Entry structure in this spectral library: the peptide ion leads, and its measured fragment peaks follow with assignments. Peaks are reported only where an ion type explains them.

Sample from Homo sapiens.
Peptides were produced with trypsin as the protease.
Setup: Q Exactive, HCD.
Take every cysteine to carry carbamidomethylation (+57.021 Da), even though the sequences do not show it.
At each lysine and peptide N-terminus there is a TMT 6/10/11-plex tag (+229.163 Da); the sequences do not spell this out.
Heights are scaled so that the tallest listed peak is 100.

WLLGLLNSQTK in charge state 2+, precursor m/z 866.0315
mz:159.092 ab:10 = imm W
mz:230.170 ab:100 = cleaved tag
mz:376.276 ab:30 = y_1+
mz:388.255 ab:12 = a_1+
mz:416.250 ab:44 = b_1+
mz:477.324 ab:11 = y_2+
mz:501.339 ab:7 = a_2+
mz:529.334 ab:37 = b_2+
mz:592.858 ab:7 = y_9-H2O++
mz:642.415 ab:17 = b_3+
mz:692.416 ab:10 = y_4+
mz:699.438 ab:25 = b_4+
mz:784.528 ab:7 = a_5+
mz:806.457 ab:17 = y_5+
mz:812.521 ab:16 = b_5+
mz:919.541 ab:12 = y_6+
mz:925.606 ab:9 = b_6+
mz:1089.645 ab:20 = y_8+
mz:1202.732 ab:14 = y_9+
mz:1315.812 ab:8 = y_10+
Est. probability: 0.99

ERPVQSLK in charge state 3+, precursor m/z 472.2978
mz:230.170 ab:83 = cleaved tag
mz:298.174 ab:22 = b_3-NH3++
mz:359.212 ab:18 = b_1+
mz:376.275 ab:84 = y_1+
mz:463.765 ab:24 = b_6++
mz:489.360 ab:32 = y_2+
mz:498.287 ab:100 = b_2-NH3+
mz:576.392 ab:72 = y_3+
mz:687.423 ab:26 = y_4-NH3+
mz:694.411 ab:31 = b_4-NH3+
mz:704.449 ab:24 = y_4+
mz:822.464 ab:13 = b_5-NH3+
mz:900.571 ab:17 = y_6+
Est. probability: 0.99

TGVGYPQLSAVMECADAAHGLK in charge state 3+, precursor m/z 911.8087
mz:136.076 ab:8 = imm Y
mz:226.119 ab:31 = int PQ
mz:230.170 ab:44 = cleaved tag
mz:339.203 ab:7 = int PQL
mz:342.224 ab:13 = y_4++
mz:376.276 ab:43 = y_1+
mz:459.313 ab:7 = a_3+
mz:487.308 ab:11 = b_3+
mz:489.361 ab:20 = y_2+
mz:544.330 ab:31 = b_4+
mz:546.382 ab:58 = y_3+
mz:679.399 ab:24 = a_5+
mz:683.441 ab:31 = y_4+
mz:707.394 ab:100 = b_5+
mz:754.479 ab:12 = y_5+
mz:825.516 ab:14 = y_6+
mz:932.505 ab:31 = b_7+
mz:940.544 ab:10 = y_7+
mz:1011.583 ab:8 = y_8+
mz:1045.593 ab:7 = b_8+
mz:1132.623 ab:8 = b_9+
mz:1171.612 ab:8 = y_9+
mz:1203.657 ab:12 = b_10+
mz:1300.656 ab:6 = y_10+
mz:1302.730 ab:7 = b_11+
mz:1431.697 ab:7 = y_11+
Est. probability: 0.99

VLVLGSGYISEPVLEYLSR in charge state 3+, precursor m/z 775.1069
mz:136.076 ab:87 = imm Y
mz:169.134 ab:27 = int PV-CO
mz:175.119 ab:16 = y_1+
mz:197.129 ab:21 = int PV
mz:230.170 ab:25 = cleaved tag
mz:243.134 ab:7 = int LE
mz:262.151 ab:6 = y_2+
mz:301.244 ab:9 = a_1+
mz:310.213 ab:8 = int PVL
mz:329.239 ab:24 = b_1+
mz:375.236 ab:6 = y_3+
mz:406.197 ab:7 = int LEY
mz:439.255 ab:12 = int EPVL
mz:442.323 ab:46 = b_2+
mz:513.397 ab:7 = a_3+
mz:538.299 ab:28 = y_4+
mz:541.392 ab:94 = b_3+
mz:602.319 ab:7 = int PVLEY
mz:654.476 ab:49 = b_4+
mz:667.342 ab:18 = y_5+
mz:711.497 ab:25 = b_5+
mz:780.425 ab:28 = y_6+
mz:798.530 ab:23 = b_6+
mz:837.540 ab:29 = b_7-H2O+
mz:855.551 ab:79 = b_7+
mz:879.495 ab:10 = y_7+
mz:976.547 ab:100 = y_8+
mz:990.620 ab:20 = a_8+
mz:1018.614 ab:39 = b_8+
mz:1105.587 ab:10 = y_9+
mz:1192.622 ab:44 = y_10+
mz:1305.707 ab:7 = y_11+
Est. probability: 0.99

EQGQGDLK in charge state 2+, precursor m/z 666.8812
mz:230.170 ab:100 = cleaved tag
mz:331.218 ab:28 = a_1+
mz:359.213 ab:49 = b_1+
mz:376.276 ab:41 = y_1+
mz:459.278 ab:10 = a_2+
mz:487.271 ab:26 = b_2+
mz:489.360 ab:85 = y_2+
mz:544.294 ab:14 = b_3+
mz:604.386 ab:7 = y_3+
mz:644.356 ab:10 = a_4+
mz:658.370 ab:14 = precursor-NH3++
mz:661.408 ab:18 = y_4+
mz:672.353 ab:22 = b_4+
mz:844.400 ab:77 = b_6+
mz:846.489 ab:27 = y_6+
mz:974.546 ab:12 = y_7+
Est. probability: 0.99

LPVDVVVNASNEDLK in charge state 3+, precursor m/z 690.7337
mz:158.092 ab:3 = int NA-CO
mz:186.087 ab:3 = int NA
mz:214.118 ab:8 = int VN
mz:230.170 ab:36 = cleaved tag
mz:312.155 ab:6 = int PVD
mz:315.259 ab:8 = a_1+
mz:343.254 ab:30 = b_1+
mz:376.275 ab:43 = y_1+
mz:411.223 ab:5 = int PVDV
mz:489.360 ab:37 = y_2+
mz:539.376 ab:5 = b_3+
mz:604.387 ab:19 = y_3+
mz:654.402 ab:100 = b_4+
mz:715.418 ab:6 = y_4-H2O+
mz:725.474 ab:3 = a_5+
mz:733.429 ab:10 = y_4+
mz:753.470 ab:76 = b_5+
mz:824.543 ab:4 = a_6+
mz:847.472 ab:9 = y_5+
mz:852.539 ab:43 = b_6+
mz:917.477 ab:3 = y_6-NH3+
mz:934.503 ab:13 = y_6+
mz:951.607 ab:8 = b_7+
mz:1005.539 ab:4 = y_7+
mz:1065.648 ab:3 = b_8+
mz:1102.558 ab:3 = y_8-NH3+
mz:1119.584 ab:6 = y_8+
Est. probability: 0.99